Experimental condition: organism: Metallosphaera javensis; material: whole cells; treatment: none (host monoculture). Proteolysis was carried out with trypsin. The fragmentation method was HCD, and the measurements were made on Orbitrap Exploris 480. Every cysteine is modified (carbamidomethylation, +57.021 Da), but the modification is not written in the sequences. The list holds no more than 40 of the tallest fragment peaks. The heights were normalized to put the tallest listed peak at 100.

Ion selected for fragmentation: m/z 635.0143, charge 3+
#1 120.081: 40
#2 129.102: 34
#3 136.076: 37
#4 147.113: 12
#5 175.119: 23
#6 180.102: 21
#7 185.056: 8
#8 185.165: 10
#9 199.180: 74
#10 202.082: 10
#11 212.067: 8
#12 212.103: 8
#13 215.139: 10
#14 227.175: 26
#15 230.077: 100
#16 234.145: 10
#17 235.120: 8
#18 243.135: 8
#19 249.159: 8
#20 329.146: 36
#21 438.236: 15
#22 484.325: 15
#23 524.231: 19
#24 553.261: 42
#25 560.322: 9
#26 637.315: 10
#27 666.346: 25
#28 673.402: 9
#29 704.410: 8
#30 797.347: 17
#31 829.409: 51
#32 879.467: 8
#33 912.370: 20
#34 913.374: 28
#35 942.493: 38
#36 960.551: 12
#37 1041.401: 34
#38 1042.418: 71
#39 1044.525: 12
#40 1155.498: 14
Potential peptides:
1) PNEFLVDKSSLLQGVTR (confidence 90%)
Modifications: none; Molecular formula: C84H139N23O27; Error: -0.0 ppm; Bonds covered: 5 of 16; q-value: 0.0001; Precursor neutral mass: 1902.021 Da; Stretches of unproven order: P1-N2, E3-K8, S9-L11, Q13-T16
Interpreted peaks: {"imm(F)": 120.08, "y1": 175.12, "b2": 212.10, "y5": 560.32, "y6": 673.40, "y9": 960.55}